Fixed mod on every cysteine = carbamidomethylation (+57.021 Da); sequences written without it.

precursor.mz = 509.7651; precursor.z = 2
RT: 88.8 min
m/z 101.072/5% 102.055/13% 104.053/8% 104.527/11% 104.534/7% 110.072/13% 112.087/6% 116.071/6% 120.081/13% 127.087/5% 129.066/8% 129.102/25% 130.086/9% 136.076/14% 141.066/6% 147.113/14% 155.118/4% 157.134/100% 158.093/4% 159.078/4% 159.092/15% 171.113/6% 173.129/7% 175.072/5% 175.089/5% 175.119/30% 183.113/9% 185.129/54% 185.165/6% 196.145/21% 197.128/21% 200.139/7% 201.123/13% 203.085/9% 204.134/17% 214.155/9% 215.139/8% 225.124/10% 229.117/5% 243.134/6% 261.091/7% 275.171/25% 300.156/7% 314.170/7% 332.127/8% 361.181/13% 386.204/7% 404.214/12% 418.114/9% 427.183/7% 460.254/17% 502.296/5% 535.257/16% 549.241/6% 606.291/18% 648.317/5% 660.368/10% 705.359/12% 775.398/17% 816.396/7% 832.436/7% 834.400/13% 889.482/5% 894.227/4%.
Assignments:
101.072 AG-CO internal
102.055 imm E
104.053 imm M
129.066 AG internal
129.102 y1-H2O+
130.086 y1-NH3+
147.113 y1+
157.134 a2+
171.113 VA internal
175.089 AM-CO internal
185.129 b2+
201.123 EV-CO internal
203.085 AM internal
204.134 y2+
215.139 LE-CO internal
225.124 LE-H2O internal
229.117 EV internal
243.134 LE internal
261.091 ME internal
275.171 y3+
300.156 EVA internal
314.170 b3+
332.127 AME internal
386.204 y4-H2O+
404.214 y4+
535.257 y5+
606.291 y6+
705.359 y7+
816.396 y8-H2O+
834.400 y8+
Top hit: ALEVAMEAGK
Est. probability: 99%
Not ruled out: none in contention
Calculated monoisotopic mass: 1017.5165 Da
Mass error: -0.8 ppm
Share of listed intensity explained: 58%
Backbone bonds with an ion: 8 of 9
Protein: Lon protease (lon_2, A0ABR4R9Y2)
Location: 42-51
Protein's organism: Bordetella bronchiseptica
Order not fixed by the main ion series: A1-L2

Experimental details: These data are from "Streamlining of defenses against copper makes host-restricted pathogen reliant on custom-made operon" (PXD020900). Organism: Bordetella bronchiseptica. Recorded for this sample: material: cells; medium: Stainer-Scholte medium. The digestion used trypsin. The spectra were recorded on Q Exactive.